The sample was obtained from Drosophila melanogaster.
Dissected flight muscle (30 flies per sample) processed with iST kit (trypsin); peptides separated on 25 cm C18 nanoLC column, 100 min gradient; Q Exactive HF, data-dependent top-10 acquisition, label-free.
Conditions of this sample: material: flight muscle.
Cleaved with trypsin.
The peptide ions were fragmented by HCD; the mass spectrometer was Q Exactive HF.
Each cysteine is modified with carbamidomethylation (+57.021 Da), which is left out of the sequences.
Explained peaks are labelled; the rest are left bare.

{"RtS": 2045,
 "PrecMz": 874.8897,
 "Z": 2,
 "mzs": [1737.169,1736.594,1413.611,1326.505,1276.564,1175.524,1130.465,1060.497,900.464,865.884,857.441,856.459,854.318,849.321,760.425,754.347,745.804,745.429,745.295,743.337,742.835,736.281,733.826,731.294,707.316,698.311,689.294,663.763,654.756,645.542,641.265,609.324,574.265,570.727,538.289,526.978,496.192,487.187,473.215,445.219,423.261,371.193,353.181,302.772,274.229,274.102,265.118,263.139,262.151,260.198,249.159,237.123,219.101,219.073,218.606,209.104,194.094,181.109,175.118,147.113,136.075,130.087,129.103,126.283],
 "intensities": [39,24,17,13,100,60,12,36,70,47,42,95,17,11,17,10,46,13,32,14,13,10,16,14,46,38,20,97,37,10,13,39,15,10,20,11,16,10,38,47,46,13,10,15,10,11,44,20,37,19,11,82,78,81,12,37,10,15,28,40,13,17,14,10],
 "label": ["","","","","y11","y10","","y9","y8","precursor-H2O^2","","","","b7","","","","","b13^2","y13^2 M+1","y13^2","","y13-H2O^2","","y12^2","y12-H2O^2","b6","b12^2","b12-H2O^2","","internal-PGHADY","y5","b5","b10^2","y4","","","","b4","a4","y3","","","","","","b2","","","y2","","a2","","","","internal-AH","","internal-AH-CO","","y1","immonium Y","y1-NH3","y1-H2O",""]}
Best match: TYAHTDCPGHADYIK (99%)
Formula: C76H109N21O25S
Calculated monoisotopic mass: 1747.7624 Da
Error: +1.4 ppm
Intensity explained: 60%
Cleavages seen: 11 of 14
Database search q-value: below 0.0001
Observed mass: 1747.765 Da